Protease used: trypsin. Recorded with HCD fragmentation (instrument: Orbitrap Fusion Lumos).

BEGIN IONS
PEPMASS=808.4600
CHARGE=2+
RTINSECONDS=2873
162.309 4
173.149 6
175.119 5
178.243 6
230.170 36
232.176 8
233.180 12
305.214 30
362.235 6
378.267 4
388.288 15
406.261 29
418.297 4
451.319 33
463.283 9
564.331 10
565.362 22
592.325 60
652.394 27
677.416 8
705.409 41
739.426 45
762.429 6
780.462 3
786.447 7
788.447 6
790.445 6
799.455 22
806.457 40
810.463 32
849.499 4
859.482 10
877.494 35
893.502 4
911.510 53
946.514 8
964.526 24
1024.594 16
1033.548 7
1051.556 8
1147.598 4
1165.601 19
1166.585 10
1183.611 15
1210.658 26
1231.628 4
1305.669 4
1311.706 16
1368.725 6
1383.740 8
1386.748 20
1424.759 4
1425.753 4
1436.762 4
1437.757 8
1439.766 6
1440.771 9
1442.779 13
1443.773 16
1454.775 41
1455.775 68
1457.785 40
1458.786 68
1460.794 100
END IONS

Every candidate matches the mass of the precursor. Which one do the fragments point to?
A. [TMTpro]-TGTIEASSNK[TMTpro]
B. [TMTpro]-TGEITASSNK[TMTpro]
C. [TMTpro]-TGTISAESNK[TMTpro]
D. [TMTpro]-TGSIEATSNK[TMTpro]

B
Count of matched b and y ions: 15 for A, 17 for B, 11 for C and 9 for D.

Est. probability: 0.99
Interpreted peaks:
451.319 → y1
565.362 → y2
652.394 → y3
739.426 → y4
810.463 → y5
911.510 → y6
1024.594 → y7
1210.658 → y9
406.261 → b1
463.283 → b2
592.325 → b3
705.409 → b4
806.457 → b5
877.494 → b6
964.526 → b7
1051.556 → b8
1165.601 → b9
893.502 → y6-H2O
788.447 → b5-H2O
859.482 → b6-H2O
946.514 → b7-H2O
1033.548 → b8-H2O
1147.598 → b9-H2O
378.267 → a1
564.331 → a3
677.416 → a4
849.499 → a6
799.455 → prec-H2O 2+
305.214 → cleaved tag